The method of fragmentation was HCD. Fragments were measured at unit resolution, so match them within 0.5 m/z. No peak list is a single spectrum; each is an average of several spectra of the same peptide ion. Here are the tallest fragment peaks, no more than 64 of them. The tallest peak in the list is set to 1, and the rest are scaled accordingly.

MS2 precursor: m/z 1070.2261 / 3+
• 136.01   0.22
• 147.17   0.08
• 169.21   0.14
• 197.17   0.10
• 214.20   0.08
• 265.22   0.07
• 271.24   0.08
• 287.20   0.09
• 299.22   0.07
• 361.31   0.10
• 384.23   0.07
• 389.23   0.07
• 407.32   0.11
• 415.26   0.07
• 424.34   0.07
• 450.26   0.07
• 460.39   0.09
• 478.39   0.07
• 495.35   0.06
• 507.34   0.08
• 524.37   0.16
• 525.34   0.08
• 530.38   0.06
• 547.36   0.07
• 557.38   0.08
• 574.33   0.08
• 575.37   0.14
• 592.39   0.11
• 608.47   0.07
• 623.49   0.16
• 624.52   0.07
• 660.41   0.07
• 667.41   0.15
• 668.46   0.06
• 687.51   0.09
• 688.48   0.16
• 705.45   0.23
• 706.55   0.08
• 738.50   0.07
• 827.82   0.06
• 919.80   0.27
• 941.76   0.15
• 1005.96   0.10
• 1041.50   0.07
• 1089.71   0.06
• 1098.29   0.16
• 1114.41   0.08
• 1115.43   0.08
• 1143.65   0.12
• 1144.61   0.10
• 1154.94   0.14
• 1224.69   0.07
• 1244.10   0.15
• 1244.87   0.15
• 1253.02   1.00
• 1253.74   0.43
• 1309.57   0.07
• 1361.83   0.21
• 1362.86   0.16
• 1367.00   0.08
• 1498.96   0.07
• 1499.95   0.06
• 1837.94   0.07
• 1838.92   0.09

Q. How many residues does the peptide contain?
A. It has 31 residues.

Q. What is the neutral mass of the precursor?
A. Result 3207.656 Da; calc: (m/z − 1.00728) × 3.

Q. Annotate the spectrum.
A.
| m/z | ion |
|---|---|
| 147.17 | y1+ +K |
| 361.31 | y3+ +TI |
| 524.37 | y4+ +Y |
| 623.49 | y5+ +V |
| 738.50 | y6+ +D |
| 1361.83 | y12+ |
| 1498.96 | y13+ +H |
| 1837.94 | y17+ |
| 919.80 | y17++ |
| 1005.96 | y19++ +GD |
| 1098.29 | y21++ +NA |
| 1154.94 | y22++ +I |
| 1253.02 | y24++ +PV |
| 1309.57 | y25++ +I |
| 407.32 | b4+ |
| 478.39 | b5+ +A |
| 592.39 | b6+ +N |
| 705.45 | b7+ +I |
| 507.34 | y4-NH3+ |
| 389.23 | b4-H2O+ |
| 460.39 | b5-H2O+ |
| 574.33 | b6-H2O+ |
| 575.37 | b6-NH3+ |
| 687.51 | b7-H2O+ |
| 1114.41 | b23-H2O++ |
| 450.26 | a5+ |
| 688.48 | b7-NH3+ or y20-H2O+++ |
| 136.01 | Y immonium |
| 624.52 | y5+ isotope |
| 706.55 | b7+ isotope |
| 1362.86 | y12+ isotope |
| 1499.95 | y13+ isotope |
| 1838.92 | y17+ isotope |

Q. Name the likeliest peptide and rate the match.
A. AAYTANIPVINAGDGPGQHPTQALLDVYTIK
Reliability: 99%
Also possible: none found

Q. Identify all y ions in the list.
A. y1, y3, y4, y5, y6, y12, y13, y17, y19, y21, y22, y24 and y25.

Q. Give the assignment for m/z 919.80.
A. The identity of the m/z 919.80 peak is y17++: the last 17 residues (GPGQHPTQALLDVYTIK), charge 2+.